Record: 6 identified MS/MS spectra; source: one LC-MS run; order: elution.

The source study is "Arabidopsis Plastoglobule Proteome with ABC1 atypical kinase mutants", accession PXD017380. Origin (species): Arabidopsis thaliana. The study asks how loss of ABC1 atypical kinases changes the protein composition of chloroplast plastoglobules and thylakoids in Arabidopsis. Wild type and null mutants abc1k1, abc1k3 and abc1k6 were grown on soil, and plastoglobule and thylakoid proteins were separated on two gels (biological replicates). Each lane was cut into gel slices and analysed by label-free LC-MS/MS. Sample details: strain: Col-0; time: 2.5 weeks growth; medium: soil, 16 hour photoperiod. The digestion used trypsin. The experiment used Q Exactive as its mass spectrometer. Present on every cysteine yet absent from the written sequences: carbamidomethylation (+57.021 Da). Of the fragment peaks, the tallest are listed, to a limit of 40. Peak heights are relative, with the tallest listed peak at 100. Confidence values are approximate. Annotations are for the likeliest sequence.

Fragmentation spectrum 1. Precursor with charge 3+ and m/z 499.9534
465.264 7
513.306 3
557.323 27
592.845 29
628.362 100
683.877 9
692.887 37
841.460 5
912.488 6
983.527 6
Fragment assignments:
| m/z | ion |
|---|---|
| 465.264 | y8^2+ |
| 557.323 | y10^2+ |
| 592.845 | y11^2+ |
| 628.362 | y12^2+ |
| 692.887 | y13^2+ |
| 841.460 | y7-NH3 |
| 912.488 | y8-NH3 |
| 683.877 | y13-H2O^2+ |
Suggested sequence: LEAALAATEIRSPR
Confidence: high, 90%
Mass error: +4.9 ppm
Order not shown by the fragments: L5-A6, A7-R14

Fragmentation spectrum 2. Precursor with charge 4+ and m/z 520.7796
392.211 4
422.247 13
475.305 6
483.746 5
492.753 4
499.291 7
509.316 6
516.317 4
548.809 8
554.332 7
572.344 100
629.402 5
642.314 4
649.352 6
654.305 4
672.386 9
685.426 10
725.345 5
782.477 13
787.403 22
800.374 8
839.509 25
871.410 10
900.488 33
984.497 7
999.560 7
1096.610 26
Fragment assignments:
| m/z | ion |
|---|---|
| 509.316 | y4 |
| 787.403 | y6 |
| 900.488 | y7 |
| 999.560 | y8 |
| 1096.610 | y9 |
| 548.809 | y9^2+ |
| 984.497 | b9 |
| 492.753 | b9^2+ |
| 483.746 | b9-H2O^2+ |
Suggested sequence: LAAFHSQTQPVIDYYAKK
Confidence: high, 90%
Mass error: +5.0 ppm
Order not shown by the fragments: L1-Q9, D13-Y14, Y15-K18

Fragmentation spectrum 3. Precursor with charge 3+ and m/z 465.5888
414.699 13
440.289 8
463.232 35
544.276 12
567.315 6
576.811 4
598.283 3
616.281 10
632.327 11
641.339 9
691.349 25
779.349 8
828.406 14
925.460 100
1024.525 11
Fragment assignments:
| m/z | ion |
|---|---|
| 544.276 | y4 |
| 691.349 | y5 |
| 828.406 | y6 |
| 414.699 | y6^2+ |
| 925.460 | y7 |
| 463.232 | y7^2+ |
| 1024.525 | y8 |
| 576.811 | y9^2+ |
| 641.339 | y10^2+ |
| 632.327 | y10-H2O^2+ |
| 779.349 | internal PHFSFY |
Suggested sequence: IEKVPHFSFYK
Confidence: very high, 99%
Mass error: +3.7 ppm
Order not shown by the fragments: S8-K11

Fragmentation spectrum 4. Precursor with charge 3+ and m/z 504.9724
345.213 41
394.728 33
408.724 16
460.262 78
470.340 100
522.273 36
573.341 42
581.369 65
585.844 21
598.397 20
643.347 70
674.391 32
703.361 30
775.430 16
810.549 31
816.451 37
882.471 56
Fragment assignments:
| m/z | ion |
|---|---|
| 470.340 | y4 |
| 598.397 | y5 |
| 810.549 | y7 |
| 703.361 | b5 |
| 816.451 | b6 |
| 408.724 | b6^2+ |
| 581.369 | y5-NH3 |
Suggested sequence: KKMWELVQPLLK
Confidence: high, 90%
Mass error: +3.7 ppm
Order not shown by the fragments: K1-E5, P9-K12

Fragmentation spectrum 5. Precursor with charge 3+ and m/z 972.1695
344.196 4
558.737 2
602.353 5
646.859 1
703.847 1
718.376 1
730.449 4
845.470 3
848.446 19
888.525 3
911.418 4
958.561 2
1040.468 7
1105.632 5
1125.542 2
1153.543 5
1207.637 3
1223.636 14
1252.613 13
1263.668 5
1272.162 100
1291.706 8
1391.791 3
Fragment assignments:
| m/z | ion |
|---|---|
| 602.353 | y6 |
| 730.449 | y7 |
| 845.470 | y8 |
| 958.561 | y9 |
| 1105.632 | y10 |
| 1291.706 | y11 |
| 1223.636 | y23^2+ |
| 1272.162 | y24^2+ |
Suggested sequence: TGNVPPAGSVSAEDELVWFLDKPASSKL
Confidence: high, 90%
Mass error: +3.7 ppm
Order not shown by the fragments: T1-V4, P6-V17, P23-L28

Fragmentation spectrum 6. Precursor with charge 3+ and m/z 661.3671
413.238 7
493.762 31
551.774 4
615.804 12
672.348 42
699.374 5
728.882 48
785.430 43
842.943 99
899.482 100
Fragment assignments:
| m/z | ion |
|---|---|
| 699.374 | y7 |
| 493.762 | y9^2+ |
| 615.804 | y11^2+ |
| 672.348 | y12^2+ |
| 728.882 | y13^2+ |
| 785.430 | y14^2+ |
| 842.943 | y15^2+ |
| 899.482 | y16^2+ |
| 413.238 | b4 |
Suggested sequence: ALLDLLLEDMRSGPPSVR
Confidence: high, 90%
Mass error: +6.5 ppm
Order not shown by the fragments: A1-L2, E8-D9, M10-R11, S12-R18